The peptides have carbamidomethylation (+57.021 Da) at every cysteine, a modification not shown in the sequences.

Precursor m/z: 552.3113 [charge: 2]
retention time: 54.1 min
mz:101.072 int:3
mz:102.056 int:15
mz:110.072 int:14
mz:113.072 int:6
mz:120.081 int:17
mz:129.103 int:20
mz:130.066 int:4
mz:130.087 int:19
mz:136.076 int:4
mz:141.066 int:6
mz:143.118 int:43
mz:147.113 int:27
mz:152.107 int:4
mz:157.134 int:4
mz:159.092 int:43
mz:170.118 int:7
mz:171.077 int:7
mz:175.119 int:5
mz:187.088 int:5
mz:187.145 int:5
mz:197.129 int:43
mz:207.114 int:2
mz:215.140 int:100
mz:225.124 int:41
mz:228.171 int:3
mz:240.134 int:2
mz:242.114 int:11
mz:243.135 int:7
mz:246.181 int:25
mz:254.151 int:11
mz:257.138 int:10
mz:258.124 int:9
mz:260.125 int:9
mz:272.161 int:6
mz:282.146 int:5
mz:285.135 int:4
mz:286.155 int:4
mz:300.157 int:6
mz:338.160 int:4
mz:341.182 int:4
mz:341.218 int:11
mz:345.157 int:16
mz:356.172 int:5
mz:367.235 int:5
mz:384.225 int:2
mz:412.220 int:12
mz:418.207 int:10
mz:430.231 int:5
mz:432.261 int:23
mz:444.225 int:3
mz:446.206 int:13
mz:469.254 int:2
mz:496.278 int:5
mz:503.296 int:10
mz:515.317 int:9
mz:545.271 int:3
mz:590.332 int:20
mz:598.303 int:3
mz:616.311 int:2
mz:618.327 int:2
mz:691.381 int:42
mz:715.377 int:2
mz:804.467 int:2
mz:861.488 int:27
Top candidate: ELGLTSAWVK
Confidence: 0.99
Other contenders: -
PTMs: none | Chemical formula: C51H82N12O15 | Theoretical neutral mass: 1102.6023 Da | Share of listed intensity explained: 64% | Bond coverage: 8 of 9 | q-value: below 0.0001 | Source protein: Queuine tRNA-ribosyltransferase (tgt, A0A0B7GVY5) | Residues: 164-173 | Precursor neutral mass: 1102.608 Da
Matched peaks: y1 = 147.11, y2 = 246.18, y3 = 432.26, y4 = 503.30, y5 = 590.33, y6 = 691.38, y7 = 804.47, y8 = 861.49, b2 = 243.14, b3 = 300.16, y1-H2O = 129.10, y1-NH3 = 130.09, y2-H2O = 228.17, b2-H2O = 225.12, b3-H2O = 282.15, b5-H2O = 496.28, a1 = 102.06, a2 = 215.14, a3 = 272.16, internal TSA-H2O = 242.11, internal AW = 258.12, internal TSA = 260.13, internal WV = 286.16, internal SAW = 345.16, internal SAWV = 444.23, internal TSAW = 446.21, immonium W = 159.09

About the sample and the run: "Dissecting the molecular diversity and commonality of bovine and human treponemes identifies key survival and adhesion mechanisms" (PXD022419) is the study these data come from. Proteins were subjected to digestion with trypsin. Instrument | Q Exactive.